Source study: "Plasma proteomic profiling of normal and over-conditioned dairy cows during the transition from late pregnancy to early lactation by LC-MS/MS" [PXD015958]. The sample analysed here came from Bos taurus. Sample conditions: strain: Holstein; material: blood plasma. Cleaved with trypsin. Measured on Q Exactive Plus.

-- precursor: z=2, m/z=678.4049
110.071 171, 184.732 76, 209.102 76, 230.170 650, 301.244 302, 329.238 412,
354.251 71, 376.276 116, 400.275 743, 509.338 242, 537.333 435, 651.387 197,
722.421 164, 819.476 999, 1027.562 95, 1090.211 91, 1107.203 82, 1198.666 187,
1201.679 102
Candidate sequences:
1) [TMT6plex]-VAHPASSTK[TMT6plex], probability 99%
PTMs: a TMT 6/10/11-plex tag on the N-terminus and a TMT 6/10/11-plex tag on K9
Chemical formula: C54[13C]8H104N14[15N]2O17
Calculated monoisotopic mass: 1354.7974 Da
Error: -1.6 ppm
Share of listed intensity explained: 87%
Bond coverage: 6 of 8
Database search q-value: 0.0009
Specificity: one end was not made by the enzyme
Residues whose order the peaks leave open: S6-T8
Fragment matches:
mz,ion
376.276,y(1)
651.387,y(4)
722.421,y(5)
819.476,y(6)
329.238,b(1)
400.275,b(2)
537.333,b(3)
301.244,a(1)
509.338,a(3)
209.102,int(AH)
110.071,imm(H)
230.170,tag ion